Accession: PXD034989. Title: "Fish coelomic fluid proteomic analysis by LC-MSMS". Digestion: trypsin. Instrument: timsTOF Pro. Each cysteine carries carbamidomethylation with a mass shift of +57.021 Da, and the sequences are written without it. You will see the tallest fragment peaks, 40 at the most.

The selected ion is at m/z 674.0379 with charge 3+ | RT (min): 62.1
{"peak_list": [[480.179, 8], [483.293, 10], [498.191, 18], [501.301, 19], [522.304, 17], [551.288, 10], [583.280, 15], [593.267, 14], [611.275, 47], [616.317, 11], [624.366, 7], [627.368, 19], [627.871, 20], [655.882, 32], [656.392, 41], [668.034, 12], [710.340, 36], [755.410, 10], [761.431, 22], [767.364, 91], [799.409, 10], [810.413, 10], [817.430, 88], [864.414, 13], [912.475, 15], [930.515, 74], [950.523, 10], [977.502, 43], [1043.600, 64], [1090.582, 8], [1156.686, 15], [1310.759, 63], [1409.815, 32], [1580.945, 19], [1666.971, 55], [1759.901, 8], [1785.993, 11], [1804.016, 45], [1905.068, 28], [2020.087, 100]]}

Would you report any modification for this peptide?
No modifications to list.

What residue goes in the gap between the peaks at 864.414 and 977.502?
Between the peaks lies a gap of 113.088, matching leucine or isoleucine (L/I), for which the residue mass is 113.084.

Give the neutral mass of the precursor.
2019.092 Da, the result of (m/z minus 1.00728) times 3.

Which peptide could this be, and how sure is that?
DTHSGLVGPLLICRPGSLK, 99%

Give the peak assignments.
b5-H2O at 480.179, y5-H2O at 483.293, b5 at 498.191, y5 at 501.301, y9^2+ at 522.304, a6 at 583.280, b6-H2O at 593.267, b6 at 611.275, y11^2+ at 627.368, y11^2+ iso1 at 627.871, y12^2+ at 655.882, parent-H2O^3+ at 668.034, b7 at 710.340, b8 at 767.364, y7 at 817.430, b9 at 864.414, y8 at 930.515, b10 at 977.502, y9 at 1043.600, b11 at 1090.582, y10 at 1156.686, y12 at 1310.759, y13 at 1409.815, y16 at 1666.971, y17-H2O at 1785.993, y17 at 1804.016, y18 at 1905.068, parent at 2020.087

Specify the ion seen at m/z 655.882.
Peak at m/z 655.882, assigned y12^2+: the last 12 residues (GPLLICRPGSLK), charge 2+.